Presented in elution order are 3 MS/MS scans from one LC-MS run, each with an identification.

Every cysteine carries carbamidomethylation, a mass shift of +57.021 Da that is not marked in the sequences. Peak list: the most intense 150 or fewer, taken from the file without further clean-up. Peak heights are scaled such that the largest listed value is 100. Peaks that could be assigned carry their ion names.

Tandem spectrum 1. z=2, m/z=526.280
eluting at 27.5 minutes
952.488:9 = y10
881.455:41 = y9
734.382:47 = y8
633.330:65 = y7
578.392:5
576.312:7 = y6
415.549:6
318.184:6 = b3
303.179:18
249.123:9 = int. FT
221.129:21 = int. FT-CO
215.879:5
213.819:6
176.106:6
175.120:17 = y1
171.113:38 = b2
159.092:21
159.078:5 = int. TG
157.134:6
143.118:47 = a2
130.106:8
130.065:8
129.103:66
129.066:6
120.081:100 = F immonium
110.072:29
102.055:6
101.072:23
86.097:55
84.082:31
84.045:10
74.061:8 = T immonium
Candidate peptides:
1) VAFTGSTGVGR, near certain
Modified residues: none
Formula: C45H74N14O15
Theoretical neutral mass: 1050.5458 Da

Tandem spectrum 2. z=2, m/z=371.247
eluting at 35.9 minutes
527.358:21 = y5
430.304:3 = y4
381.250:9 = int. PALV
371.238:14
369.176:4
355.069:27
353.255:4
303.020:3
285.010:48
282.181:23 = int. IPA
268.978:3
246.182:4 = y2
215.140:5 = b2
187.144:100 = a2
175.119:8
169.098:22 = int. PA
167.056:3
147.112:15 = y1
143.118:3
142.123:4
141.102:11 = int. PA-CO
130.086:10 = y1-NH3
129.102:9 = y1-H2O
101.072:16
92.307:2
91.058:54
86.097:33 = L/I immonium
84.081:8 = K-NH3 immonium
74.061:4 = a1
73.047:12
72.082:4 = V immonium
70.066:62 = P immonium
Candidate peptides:
1) TIPALVK, very likely
Modified residues: none
Formula: C35H64N8O9
Theoretical neutral mass: 740.4796 Da

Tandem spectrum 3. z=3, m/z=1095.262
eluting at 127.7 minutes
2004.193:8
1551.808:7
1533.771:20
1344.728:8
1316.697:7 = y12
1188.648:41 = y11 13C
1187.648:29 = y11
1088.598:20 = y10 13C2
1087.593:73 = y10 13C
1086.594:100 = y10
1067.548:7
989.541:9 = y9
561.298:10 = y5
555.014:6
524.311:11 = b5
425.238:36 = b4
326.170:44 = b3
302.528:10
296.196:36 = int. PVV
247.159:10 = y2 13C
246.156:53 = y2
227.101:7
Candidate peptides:
1) DLPVVPVPSHVAAALTALDTETPPFAIVTDAR, very likely
Modified residues: none
Formula: C149H239N37O46
Theoretical neutral mass: 3282.7500 Da

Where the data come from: In terms of species, the sample is from Microbacterium sp. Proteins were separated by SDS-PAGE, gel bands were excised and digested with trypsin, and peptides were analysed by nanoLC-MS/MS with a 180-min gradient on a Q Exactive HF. The sample: strain: HG3. Proteolytic enzyme: trypsin. Spectra were acquired on Q Exactive HF.